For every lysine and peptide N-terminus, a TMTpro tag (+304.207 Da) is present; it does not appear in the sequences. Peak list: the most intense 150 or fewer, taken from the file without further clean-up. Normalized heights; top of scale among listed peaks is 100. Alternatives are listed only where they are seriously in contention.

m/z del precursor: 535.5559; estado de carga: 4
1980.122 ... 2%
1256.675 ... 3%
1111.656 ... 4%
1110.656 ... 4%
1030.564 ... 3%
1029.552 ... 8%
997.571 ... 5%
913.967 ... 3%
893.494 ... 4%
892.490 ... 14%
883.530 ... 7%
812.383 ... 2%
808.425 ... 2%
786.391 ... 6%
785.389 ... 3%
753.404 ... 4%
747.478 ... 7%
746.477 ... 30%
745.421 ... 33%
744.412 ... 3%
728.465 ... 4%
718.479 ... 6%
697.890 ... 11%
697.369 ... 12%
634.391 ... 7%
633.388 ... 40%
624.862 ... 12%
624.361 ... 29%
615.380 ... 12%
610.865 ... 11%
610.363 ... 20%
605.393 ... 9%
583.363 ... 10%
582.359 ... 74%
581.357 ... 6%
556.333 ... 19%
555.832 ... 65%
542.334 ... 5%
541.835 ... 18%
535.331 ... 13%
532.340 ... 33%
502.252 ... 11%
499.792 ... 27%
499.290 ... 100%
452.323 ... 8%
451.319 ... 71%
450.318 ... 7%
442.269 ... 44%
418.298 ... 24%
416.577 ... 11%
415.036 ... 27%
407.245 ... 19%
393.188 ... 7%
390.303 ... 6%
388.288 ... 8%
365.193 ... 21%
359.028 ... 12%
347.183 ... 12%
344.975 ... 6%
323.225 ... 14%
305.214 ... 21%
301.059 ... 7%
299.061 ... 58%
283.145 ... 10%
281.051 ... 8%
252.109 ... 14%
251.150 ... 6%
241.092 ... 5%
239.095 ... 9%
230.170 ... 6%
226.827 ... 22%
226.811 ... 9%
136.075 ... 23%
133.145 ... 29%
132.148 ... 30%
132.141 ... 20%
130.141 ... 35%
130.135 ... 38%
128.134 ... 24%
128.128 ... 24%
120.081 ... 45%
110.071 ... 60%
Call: LNTIHNIHFYMK
Match confidence: secure, 99%
PTMs: only the fixed ones | Calculated mass: 2138.1956 Da | Precursor error: -0.5 ppm | Share of listed intensity explained: 77% | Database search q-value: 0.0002 | Organism: Bdellovibrio bacteriovorus | Observed mass: 2138.194 Da | Order not shown by the fragments: none
Interpreted peaks:
* 499.29 = b6^2
* 582.36 = y2
* 451.32 = y1
* 555.83 = b7^2
* 110.07 = immonium H
* 120.08 = immonium F
* 442.27 = b5^2
* 633.39 = b3
* 130.14 = reporter ion
* 130.14 = reporter ion
* 532.34 = b2
* 745.42 = y3
* 132.15 = reporter ion
* 746.48 = b4
* 624.36 = b8^2
* 133.15 = reporter ion
* 499.79 = b6^2 isotope
* 128.13 = reporter ion
* 128.13 = reporter ion
* 418.30 = b1
* 136.08 = immonium Y
* 365.19 = int IHN
* 305.21 = tag ion
* 132.14 = reporter ion
* 556.33 = b7^2 isotope
* 252.11 = int HN
* 892.49 = y4
* 624.86 = b8^2 isotope
* 615.38 = b3-H2O
* 697.37 = y8^2
* 697.89 = b9^2
* 416.58 = b8^3
* 502.25 = int HNIH
* 583.36 = y2 isotope
* 605.39 = a3
* 452.32 = y1 isotope
* 1029.55 = y5
* 634.39 = b3 isotope
* 883.53 = b5
* 747.48 = b4 isotope
* 390.30 = a1
* 718.48 = a4
* 251.15 = int IH
* 997.57 = b6
* 1110.66 = b7
* 1111.66 = b7 isotope
* 728.47 = b4-H2O
* 893.49 = y4 isotope
* 1256.68 = y7
* 1030.56 = y5 isotope

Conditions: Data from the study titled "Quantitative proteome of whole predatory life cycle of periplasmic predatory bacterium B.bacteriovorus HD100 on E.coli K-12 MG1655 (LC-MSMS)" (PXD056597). This sample is of Bdellovibrio bacteriovorus HD100 origin. Protease for the digest: trypsin. Measurements were performed with Orbitrap Fusion Lumos as the instrument.